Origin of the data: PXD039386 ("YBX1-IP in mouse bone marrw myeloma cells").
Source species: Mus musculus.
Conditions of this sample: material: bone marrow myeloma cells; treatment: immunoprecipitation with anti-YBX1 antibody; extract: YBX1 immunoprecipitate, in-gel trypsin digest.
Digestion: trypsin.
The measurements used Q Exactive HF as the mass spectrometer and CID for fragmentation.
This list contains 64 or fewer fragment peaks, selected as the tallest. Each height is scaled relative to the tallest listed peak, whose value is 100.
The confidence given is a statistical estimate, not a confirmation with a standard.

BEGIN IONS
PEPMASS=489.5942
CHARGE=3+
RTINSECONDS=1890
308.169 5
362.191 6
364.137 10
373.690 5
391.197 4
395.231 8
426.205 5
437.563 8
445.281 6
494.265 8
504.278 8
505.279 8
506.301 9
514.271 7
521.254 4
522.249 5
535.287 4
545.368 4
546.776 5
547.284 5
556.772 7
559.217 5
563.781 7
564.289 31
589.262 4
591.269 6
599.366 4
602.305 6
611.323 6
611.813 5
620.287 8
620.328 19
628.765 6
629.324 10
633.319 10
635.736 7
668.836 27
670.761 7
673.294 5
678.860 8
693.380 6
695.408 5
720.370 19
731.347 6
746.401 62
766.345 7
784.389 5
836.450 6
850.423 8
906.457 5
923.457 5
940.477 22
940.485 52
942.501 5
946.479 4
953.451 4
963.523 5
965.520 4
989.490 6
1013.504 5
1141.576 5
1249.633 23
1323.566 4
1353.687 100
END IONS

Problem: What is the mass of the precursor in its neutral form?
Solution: That works out to 1465.761 Da: (m/z − 1.00728) × 3.

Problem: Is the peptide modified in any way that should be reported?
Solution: Yes. Modification(s): carbamidomethylation on H5.

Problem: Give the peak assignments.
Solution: {"391.20": "y3", "504.28": "y4", "563.78": "y8++", "611.32": "y9-H2O++", "611.81": "y9-NH3++", "620.33": "y9++", "633.32": "y5", "668.84": "y10-NH3++", "746.40": "y6", "923.46": "y7-NH3", "940.49": "y7", "946.48": "b7-NH3", "963.52": "b7", "1353.69": "y10"}

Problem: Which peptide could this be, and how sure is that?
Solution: INLWH[Carbamidomethyl]LEITDR (probable)